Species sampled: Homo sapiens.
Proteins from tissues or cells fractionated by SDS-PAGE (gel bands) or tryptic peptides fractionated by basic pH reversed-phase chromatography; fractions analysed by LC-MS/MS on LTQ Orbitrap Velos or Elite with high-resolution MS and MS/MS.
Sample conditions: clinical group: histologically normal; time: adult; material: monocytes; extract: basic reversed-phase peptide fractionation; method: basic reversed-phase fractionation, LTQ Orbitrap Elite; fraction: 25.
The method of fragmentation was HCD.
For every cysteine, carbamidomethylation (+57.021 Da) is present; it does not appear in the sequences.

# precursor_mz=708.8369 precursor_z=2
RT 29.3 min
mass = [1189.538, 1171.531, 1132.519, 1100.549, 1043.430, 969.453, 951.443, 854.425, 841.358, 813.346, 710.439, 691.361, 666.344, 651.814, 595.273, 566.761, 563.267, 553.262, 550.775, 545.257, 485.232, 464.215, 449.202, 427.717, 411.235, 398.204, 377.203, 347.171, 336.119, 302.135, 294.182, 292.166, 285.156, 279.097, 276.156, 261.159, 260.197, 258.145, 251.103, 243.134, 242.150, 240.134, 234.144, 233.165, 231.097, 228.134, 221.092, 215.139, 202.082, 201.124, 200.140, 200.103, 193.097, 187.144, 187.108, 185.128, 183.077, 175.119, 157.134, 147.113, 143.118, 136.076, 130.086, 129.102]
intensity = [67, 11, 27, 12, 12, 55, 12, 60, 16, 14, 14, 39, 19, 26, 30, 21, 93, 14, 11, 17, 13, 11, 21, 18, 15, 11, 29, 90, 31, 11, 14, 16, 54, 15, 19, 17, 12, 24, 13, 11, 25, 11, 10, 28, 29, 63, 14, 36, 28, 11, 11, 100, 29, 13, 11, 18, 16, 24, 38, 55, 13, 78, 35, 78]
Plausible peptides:
1. [Carbamyl]-ALGYDYKGETEK (secure)
Mods: carbamylation on the N-terminus | Elemental formula: C62H93N15O23 | Error: +1.7 ppm | Cleavages seen: 10 of 11 | Protein's organism: Homo sapiens | Measured neutral mass: 1415.659 Da
Peak identities: 147.113 y1 +K; 276.156 y2 +E; 377.203 y3 +T; 563.267 y5 +GE; 691.361 y6 +K; 854.425 y7 +Y; 427.717 y7^2; 969.453 y8 +D; 485.232 y8^2; 1132.519 y9 +Y; 566.761 y9^2; 1189.538 y10 +G; 595.273 y10^2; 651.814 y11^2 +L; 228.134 b2 +[Carbamyl]-AL; 285.156 b3 +G; 129.102 y1-H2O; 130.086 y1-NH3; 258.145 y2-H2O; 545.257 y5-H2O; 951.443 y8-H2O; 1171.531 y10-H2O; 200.140 a2; 193.097 internal-GY-CO; 221.092 internal-GY; 231.097 internal-ET; 251.103 internal-YD-CO; 279.097 internal-YD; 292.166 internal-YK; 336.119 internal-GYD; 449.202 internal-LGYD; 464.215 internal-DYKG; 136.076 Imm-Y